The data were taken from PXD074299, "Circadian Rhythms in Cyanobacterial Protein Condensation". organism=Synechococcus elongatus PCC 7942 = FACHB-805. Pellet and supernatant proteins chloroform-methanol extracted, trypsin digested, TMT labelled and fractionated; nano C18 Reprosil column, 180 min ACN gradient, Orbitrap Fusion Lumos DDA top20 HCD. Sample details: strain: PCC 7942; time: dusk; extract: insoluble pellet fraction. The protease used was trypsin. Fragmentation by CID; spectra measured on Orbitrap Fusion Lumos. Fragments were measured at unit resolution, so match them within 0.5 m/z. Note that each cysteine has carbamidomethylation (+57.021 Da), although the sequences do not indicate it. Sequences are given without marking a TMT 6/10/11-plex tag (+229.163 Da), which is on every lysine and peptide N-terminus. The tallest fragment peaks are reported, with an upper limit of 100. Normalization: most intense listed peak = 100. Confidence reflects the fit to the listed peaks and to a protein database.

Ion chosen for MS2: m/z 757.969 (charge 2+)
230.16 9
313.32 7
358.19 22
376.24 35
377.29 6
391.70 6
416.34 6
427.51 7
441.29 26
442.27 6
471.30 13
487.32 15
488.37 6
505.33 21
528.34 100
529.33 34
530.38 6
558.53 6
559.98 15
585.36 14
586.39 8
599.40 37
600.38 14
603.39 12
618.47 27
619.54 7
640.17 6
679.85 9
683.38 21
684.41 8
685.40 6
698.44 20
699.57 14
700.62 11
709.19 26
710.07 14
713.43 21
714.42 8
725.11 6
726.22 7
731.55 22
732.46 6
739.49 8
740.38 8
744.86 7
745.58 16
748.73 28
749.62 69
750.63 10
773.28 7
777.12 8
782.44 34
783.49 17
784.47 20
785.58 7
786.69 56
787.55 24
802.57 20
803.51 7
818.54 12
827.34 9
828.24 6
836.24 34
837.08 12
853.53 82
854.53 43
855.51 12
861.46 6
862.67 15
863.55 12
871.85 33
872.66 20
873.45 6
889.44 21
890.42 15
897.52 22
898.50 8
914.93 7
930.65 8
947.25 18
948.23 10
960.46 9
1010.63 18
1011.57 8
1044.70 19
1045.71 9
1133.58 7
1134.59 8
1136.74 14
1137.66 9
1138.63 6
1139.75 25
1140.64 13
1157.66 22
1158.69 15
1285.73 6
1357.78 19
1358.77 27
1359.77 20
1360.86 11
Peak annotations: 376.24 y1+ +K; 505.33 y2+ +E; 618.47 y3+ +L; 731.55 y4+ +L; 802.57 y5+ +A; 930.65 y6+ +Q; 1044.70 y7+ +N; 1157.66 y8+ +L; 358.19 b1+ +Q; 471.30 b2+ +L; 585.36 b3+ +N; 713.43 b4+ +Q; 784.47 b5+ +A; 897.52 b6+ +L; 1010.63 b7+ +L; 1139.75 b8+ +E; 487.32 y2-H2O+; 377.29 y1+ isotope; 619.54 y3+ isotope; 732.46 y4+ isotope; 803.51 y5+ isotope; 898.50 b6+ isotope; 1011.57 b7+ isotope; 1045.71 y7+ isotope; 1158.69 y8+ isotope
Sequence: QLNQALLEK
Est. probability: 0.99
PTMs: only the fixed ones
Formula: C62[13C]8H121N15[15N]2O19
Theoretical neutral mass: 1513.9234 Da
Matched intensity: 24%
From protein: Ornithine carbamoyltransferase (argF, Q935Y4)
Taxon: Synechococcus elongatus
Measured neutral mass: 1513.923 Da
Order not fixed by the main ion series: none